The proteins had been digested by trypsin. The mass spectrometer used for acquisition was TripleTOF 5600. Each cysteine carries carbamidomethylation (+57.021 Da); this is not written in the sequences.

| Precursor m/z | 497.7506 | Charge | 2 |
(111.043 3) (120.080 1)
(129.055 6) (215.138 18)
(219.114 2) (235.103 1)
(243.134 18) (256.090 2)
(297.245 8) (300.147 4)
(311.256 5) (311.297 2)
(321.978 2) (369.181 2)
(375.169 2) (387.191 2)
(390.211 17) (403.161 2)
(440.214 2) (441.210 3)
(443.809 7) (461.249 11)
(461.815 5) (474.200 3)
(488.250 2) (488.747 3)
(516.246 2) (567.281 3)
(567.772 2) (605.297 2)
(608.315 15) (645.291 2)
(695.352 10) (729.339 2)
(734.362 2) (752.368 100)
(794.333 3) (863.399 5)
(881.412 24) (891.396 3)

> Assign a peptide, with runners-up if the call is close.
LEGSFAGTGR
Estimated confidence: very strong, 99%

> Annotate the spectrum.
752.368 is y8; 881.412 is y9; 215.138 is a2; 243.134 is b2; 390.211 is y4; 608.315 is y6; 461.249 is y5; 695.352 is y7; 863.399 is y9-18; 488.747 is parent-18^2+; 441.210 is y9^2+; 387.191 is b4; 605.297 is b6; 369.181 is b4-18; 516.246 is b5-18; 734.362 is y8-18; 219.114 is internal FA; 120.080 is immonium F

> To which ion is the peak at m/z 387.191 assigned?
The peak at m/z 387.191 is assigned to b4, which represents the first 4 residues (LEGS), charge 1+.

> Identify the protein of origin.
Angiotensin-converting enzyme (ACE, F1RRW5), residues 1236 to 1245; it is shared, with other genes numbering 7.

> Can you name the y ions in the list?
y4, y5, y6, y7, y8 and y9.

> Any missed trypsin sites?
No, none.